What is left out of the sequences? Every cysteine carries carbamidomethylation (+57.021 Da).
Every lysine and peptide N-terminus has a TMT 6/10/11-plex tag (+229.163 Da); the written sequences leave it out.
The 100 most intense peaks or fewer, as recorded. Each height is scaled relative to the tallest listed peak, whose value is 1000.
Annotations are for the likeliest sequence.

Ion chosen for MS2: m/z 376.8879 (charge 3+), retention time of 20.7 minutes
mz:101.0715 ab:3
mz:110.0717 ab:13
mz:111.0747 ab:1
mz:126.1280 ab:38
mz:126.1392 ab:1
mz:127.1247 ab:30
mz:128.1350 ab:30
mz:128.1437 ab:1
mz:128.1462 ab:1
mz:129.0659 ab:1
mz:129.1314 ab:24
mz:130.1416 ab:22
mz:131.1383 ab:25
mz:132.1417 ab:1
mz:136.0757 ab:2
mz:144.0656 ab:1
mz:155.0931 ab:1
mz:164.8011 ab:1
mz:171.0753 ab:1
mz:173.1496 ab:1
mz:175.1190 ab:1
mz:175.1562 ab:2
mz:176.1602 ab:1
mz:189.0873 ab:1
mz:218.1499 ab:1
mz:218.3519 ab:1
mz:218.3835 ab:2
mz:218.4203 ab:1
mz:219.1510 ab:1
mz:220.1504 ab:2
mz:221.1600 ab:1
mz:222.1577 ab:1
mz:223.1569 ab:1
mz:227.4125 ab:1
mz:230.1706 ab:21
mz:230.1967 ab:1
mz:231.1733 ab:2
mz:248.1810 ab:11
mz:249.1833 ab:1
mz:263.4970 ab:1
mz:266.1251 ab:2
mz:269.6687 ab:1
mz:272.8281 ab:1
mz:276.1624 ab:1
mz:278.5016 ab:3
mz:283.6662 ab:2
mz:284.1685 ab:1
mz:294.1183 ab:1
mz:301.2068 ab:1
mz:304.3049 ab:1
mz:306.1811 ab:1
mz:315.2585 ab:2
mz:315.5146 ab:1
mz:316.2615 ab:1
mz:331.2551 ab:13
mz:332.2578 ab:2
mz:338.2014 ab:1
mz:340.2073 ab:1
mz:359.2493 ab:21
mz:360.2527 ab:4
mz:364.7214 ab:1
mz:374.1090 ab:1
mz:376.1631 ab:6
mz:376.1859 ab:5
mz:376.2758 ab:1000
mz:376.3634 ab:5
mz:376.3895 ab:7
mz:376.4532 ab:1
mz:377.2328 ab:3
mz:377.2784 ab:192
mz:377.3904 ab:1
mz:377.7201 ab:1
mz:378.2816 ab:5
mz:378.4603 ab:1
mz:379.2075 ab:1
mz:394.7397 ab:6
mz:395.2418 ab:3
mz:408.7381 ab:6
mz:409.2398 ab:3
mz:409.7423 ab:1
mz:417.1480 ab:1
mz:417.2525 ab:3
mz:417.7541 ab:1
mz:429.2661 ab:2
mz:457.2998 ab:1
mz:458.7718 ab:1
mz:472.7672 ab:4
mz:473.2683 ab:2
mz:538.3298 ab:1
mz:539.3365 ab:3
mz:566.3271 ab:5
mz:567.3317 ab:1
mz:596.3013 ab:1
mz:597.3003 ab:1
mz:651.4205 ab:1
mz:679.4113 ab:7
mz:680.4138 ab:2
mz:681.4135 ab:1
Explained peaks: {"175.1190": "y1 +R", "379.2075": "y6^2", "301.2068": "b1 +A", "429.2661": "b3 +AG", "566.3271": "b4 +H", "283.6662": "b4^2", "679.4113": "b5 +I", "340.2073": "b5^2", "538.3298": "a4", "101.0715": "immonium Q", "110.0717": "immonium H", "230.1706": "tag ion", "126.1280": "tag reporter", "127.1247": "tag reporter", "128.1350": "tag reporter", "129.1314": "tag reporter", "130.1416": "tag reporter", "131.1383": "tag reporter", "111.0747": "immonium H+i", "132.1417": "tag reporter+i", "231.1733": "tag ion+i", "284.1685": "b4^2+i", "567.3317": "b4+i", "680.4138": "b5+i", "681.4135": "b5+2i"}
Match: AAGHIFQR [0.95]
Modifications: only the fixed ones
Elemental formula: C48[13C]4H82N15[15N]O12
Monoisotopic mass: 1127.6403 Da
Error: +1.4 ppm
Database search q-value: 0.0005
Protein: Zic family member 4 (Predicted), isoform CRA_a (Zic4_predicted, A6I235)
Residues: 2-9
Species: Rattus norvegicus
Measured neutral mass: 1127.642 Da
Order taken from the database: F6-Q7

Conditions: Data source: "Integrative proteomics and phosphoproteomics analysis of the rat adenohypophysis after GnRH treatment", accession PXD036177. Material from Rattus norvegicus was analysed. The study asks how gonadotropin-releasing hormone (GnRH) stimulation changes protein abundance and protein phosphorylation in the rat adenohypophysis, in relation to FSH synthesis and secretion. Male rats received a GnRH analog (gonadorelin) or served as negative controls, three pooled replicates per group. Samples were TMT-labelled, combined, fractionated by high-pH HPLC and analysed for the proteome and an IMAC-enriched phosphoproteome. The sample was digested using trypsin. Instrument used: Q Exactive HF. Fragmentation used: HCD.